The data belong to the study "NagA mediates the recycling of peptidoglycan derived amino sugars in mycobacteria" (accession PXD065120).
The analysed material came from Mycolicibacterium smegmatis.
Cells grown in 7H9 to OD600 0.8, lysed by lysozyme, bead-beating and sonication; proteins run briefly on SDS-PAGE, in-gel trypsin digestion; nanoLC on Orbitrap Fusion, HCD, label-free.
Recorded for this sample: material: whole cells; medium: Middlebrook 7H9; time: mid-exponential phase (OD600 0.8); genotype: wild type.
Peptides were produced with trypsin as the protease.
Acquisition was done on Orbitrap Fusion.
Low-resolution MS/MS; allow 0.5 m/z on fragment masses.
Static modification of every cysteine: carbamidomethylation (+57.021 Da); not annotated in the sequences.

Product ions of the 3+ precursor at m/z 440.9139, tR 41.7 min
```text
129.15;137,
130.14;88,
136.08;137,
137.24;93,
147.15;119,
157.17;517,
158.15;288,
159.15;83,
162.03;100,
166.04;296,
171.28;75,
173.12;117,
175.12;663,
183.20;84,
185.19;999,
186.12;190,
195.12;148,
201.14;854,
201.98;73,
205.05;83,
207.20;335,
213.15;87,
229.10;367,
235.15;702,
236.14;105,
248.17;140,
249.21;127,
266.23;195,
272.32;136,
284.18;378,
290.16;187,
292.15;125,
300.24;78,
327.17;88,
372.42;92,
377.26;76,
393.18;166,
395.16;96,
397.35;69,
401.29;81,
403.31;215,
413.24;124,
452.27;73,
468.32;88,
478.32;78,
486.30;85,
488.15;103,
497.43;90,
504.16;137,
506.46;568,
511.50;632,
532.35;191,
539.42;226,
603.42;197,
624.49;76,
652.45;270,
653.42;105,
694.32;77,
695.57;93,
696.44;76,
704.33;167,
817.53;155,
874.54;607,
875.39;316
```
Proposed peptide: VIPHGLTAELDR (near certain)
Molecular formula: C58H97N17O18
Calculated mass: 1319.7197 Da
Precursor error: +0.1 ppm
Matched intensity: 37%
Backbone bonds with an ion: 10 of 11
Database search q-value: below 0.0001
Protein: Phosphoribosylformylglycinamidine cyclo-ligase (purM, A0R4D8)
Protein's organism: Mycolicibacterium smegmatis
Observed mass: 1319.720 Da
Peak identities:
```text
129.15;137 (?),
130.14;88 (?),
136.08;137 (?),
137.24;93 (?),
147.15;119 (?),
157.17;517 (y1-H2O),
158.15;288 (?),
159.15;83 (?),
162.03;100 (?),
166.04;296 (?),
171.28;75 (?),
173.12;117 (?),
175.12;663 (y1),
183.20;84 (?),
185.19;999 (a2),
186.12;190 (?),
195.12;148 (?),
201.14;854 (?),
201.98;73 (?),
205.05;83 (?),
207.20;335 (?),
213.15;87 (b2),
229.10;367 (?),
235.15;702 (?),
236.14;105 (?),
248.17;140 (?),
249.21;127 (?),
266.23;195 (?),
272.32;136 (?),
284.18;378 (?),
290.16;187 (y2),
292.15;125 (?),
300.24;78 (b6-H2O 2+),
327.17;88 (?),
372.42;92 (?),
377.26;76 (?),
393.18;166 (?),
395.16;96 (?),
397.35;69 (?),
401.29;81 (?),
403.31;215 (y3),
413.24;124 (?),
452.27;73 (?),
468.32;88 (?),
478.32;78 (?),
486.30;85 (b5-H2O),
488.15;103 (?),
497.43;90 (?),
504.16;137 (?),
506.46;568 (y9 2+),
511.50;632 (?),
532.35;191 (y4),
539.42;226 (?),
603.42;197 (y5),
624.49;76 (?),
652.45;270 (?),
653.42;105 (?),
694.32;77 (?),
695.57;93 (?),
696.44;76 (?),
704.33;167 (y6),
817.53;155 (y7),
874.54;607 (y8),
875.39;316 (y8 iso1)
```